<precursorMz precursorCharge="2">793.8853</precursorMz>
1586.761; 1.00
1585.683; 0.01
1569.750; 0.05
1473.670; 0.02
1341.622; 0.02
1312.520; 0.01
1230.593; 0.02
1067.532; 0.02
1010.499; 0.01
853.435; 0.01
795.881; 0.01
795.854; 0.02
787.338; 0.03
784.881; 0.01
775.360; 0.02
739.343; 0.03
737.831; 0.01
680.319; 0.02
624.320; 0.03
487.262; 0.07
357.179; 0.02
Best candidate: LNEYGGTIDHPGGTR
ID confidence: secure, 99%
Elemental formula: C67H103N21O24
Theoretical neutral mass: 1585.7485 Da
Intensity explained: 88%
Bond coverage: 8 of 14
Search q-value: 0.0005
Precursor neutral mass: 1585.756 Da
Stretches of unproven order: G6-I8, P11-R15
Annotation: 357.179: b3, 487.262: y5, 624.320: y6, 680.319: y13 2+, 739.343: y7, 784.881: p-H2O 2+, 1010.499: y10, 1067.532: y11, 1230.593: y12, 1341.622: y13-H2O, 1473.670: y14, 1586.761: p

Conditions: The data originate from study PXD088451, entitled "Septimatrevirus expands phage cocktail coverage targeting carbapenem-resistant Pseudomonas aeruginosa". Digestion enzyme: trypsin. Measurements were performed with timsTOF HT as the instrument.